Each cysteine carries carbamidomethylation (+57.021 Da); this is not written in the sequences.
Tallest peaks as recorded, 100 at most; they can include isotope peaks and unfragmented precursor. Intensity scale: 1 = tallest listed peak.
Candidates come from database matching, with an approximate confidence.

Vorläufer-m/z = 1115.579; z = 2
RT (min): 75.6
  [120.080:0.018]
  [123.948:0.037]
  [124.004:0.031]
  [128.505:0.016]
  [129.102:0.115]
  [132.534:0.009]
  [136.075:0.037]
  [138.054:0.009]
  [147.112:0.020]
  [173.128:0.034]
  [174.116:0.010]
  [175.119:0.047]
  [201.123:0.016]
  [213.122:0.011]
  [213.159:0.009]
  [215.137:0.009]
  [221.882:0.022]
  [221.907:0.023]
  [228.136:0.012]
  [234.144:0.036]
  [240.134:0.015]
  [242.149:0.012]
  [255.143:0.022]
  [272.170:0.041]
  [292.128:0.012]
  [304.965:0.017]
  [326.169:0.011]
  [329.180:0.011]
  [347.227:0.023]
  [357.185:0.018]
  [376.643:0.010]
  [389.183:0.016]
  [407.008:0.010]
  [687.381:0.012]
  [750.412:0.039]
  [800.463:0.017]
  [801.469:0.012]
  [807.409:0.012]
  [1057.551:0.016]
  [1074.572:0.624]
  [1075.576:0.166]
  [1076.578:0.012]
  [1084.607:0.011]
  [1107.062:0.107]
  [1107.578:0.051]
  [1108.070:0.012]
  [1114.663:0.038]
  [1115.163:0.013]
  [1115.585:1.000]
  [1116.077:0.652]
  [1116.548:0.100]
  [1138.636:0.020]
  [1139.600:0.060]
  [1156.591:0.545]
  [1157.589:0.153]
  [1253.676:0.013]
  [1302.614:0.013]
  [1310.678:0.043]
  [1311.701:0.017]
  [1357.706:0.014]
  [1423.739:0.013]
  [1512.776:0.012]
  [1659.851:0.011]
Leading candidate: RAEALQSIATDPGLYQMLPR, very likely
Matched intensity: 79%
Backbone bonds with an ion: 6 of 19
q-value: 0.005
Source protein: Transcription initiation factor TFIID subunit 6 (Taf6, Q62311)
Protein's organism: Mus musculus
Precursor neutral mass: 2229.143 Da
Ions assigned:
1115.585  precursor^2
1116.077  precursor^2 M+1
1074.572  y9
1156.591  b11
1075.576  y9 M+1
1157.589  b11 M+1
1107.062  precursor-NH3^2
175.119  y1
1310.678  b13
272.170  y2
136.075  Y immonium
173.128  int SI-CO
255.143  y2-NH3
357.185  b3
201.123  int SI
1057.551  y9-NH3
1423.739  b14
242.149  int LQ
807.409  y6
1076.578  y9 M+2
292.128  int YQ
329.180  int LQS

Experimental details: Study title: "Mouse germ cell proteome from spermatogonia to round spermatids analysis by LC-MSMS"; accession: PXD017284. Sample from Mus musculus. Experimental condition: material: male germ cells; fraction: fraction 4. The protease here was trypsin. Peptides were fragmented with HCD and the spectra were recorded on Q Exactive HF.